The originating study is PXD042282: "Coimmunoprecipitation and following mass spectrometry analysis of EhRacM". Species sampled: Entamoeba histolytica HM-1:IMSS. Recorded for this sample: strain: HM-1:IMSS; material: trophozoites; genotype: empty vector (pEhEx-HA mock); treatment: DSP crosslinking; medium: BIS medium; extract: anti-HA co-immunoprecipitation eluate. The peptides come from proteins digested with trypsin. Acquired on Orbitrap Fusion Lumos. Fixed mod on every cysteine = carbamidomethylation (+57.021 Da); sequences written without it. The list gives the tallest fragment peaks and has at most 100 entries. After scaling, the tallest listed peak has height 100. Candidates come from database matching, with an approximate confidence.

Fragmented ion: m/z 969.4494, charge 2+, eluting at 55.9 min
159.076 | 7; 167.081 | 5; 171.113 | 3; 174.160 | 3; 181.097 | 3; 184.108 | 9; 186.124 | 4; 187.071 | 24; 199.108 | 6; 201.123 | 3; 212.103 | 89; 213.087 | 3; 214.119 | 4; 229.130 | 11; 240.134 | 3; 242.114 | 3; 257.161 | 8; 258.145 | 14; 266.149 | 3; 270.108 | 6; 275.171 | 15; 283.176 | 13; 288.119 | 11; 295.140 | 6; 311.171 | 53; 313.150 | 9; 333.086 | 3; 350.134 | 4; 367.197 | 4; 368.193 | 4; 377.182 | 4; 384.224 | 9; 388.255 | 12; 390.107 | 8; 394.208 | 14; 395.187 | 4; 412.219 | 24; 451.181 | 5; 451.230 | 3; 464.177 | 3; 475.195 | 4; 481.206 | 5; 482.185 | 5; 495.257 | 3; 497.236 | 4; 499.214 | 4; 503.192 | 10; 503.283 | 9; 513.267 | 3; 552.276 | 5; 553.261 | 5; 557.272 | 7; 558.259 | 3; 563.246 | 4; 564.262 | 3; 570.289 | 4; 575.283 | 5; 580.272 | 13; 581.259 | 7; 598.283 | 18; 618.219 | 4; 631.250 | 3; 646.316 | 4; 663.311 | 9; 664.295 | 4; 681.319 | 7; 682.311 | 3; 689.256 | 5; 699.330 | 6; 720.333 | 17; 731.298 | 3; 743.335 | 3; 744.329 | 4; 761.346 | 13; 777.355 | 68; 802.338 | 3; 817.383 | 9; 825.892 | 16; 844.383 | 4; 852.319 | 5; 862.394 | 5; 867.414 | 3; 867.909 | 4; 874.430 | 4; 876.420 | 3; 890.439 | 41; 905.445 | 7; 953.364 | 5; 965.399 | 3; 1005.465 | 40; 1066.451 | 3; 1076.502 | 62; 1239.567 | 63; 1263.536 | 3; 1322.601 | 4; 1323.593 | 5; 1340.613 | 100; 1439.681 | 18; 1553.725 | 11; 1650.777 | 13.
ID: GETPNVTYADIGGCDIQK, probability 0.99
Elemental formula: C81H128N22O31S | Theoretical neutral mass: 1936.8837 Da | Precursor mass error: +0.3 ppm | Cleavages seen: 15 of 17 | Source protein: 26s proteasome subunit P45 family protein, putative (EHI_177320, C4LY36) | Position in protein: 128-145 | Protein's organism: Entamoeba histolytica | Precursor neutral mass: 1936.884 Da | Residues whose order the peaks leave open: G1-E2, Q17-K18
Explained peaks: {"a2": 159.076, "internal IG": 171.113, "internal TP-H2O": 181.097, "internal PN-CO": 184.108, "internal NV-CO": 186.124, "b2": 187.071, "internal TP": 199.108, "internal VT": 201.123, "internal PN": 212.103, "internal NV": 214.119, "y2-H2O": 257.161, "y2-NH3": 258.145, "b3-H2O": 270.108, "y2": 275.171, "b3": 288.119, "internal TPN-H2O": 295.140, "internal PNV": 311.171, "internal TPN": 313.150, "internal GCD": 333.086, "internal YAD": 350.134, "y3": 388.255, "internal GGCD": 390.107, "internal TPNV": 412.219, "internal TYAD": 451.181, "b5-H2O": 481.206, "b5-NH3": 482.185, "b5": 499.214, "y4": 503.283, "a6": 570.289, "internal PNVTY": 575.283, "b6-H2O": 580.272, "b6-NH3": 581.259, "b6": 598.283, "internal PNVTYA": 646.316, "y5": 663.311, "b7-H2O": 681.319, "b7": 699.330, "y6": 720.333, "y7": 777.355, "y15-NH3^2": 817.383, "y15^2": 825.892, "b8-H2O": 844.383, "b8": 862.394, "y16-H2O^2": 867.414, "y16-NH3^2": 867.909, "y16^2": 876.420, "y8": 890.439, "y9": 1005.465, "y10": 1076.502, "y11": 1239.567, "y12-H2O": 1322.601, "y12-NH3": 1323.593, "y12": 1340.613, "y13": 1439.681, "y14": 1553.725, "y15": 1650.777}